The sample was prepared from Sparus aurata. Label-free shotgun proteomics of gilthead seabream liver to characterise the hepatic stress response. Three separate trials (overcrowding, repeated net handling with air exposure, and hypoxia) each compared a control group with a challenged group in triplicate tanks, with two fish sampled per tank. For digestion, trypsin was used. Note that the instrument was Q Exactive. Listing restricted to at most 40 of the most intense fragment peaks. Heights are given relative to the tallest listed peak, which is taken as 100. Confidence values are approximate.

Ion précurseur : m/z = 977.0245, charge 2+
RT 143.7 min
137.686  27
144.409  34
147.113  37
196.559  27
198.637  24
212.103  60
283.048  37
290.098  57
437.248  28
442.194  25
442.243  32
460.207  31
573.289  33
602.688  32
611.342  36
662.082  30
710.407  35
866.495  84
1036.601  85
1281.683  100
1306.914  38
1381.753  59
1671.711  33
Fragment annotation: y1 (147.113), y5 (611.342), y6 (710.407), y8 (866.495), y10 (1036.601), y12 (1281.683), b5 (460.207), b6 (573.289), b5-H2O (442.194), int(SSD) (290.098)
Possible peptides:
* VASSDLVNMGIGVVSYTLK (90%)
Modifications: none
Formula: C86H145N21O28S
Theoretical neutral mass: 1952.0289 Da
Matched intensity: 53%
Cleavages seen: 8 of 18
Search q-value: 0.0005
Protein's organism: Sparus aurata
Measured neutral mass: 1952.034 Da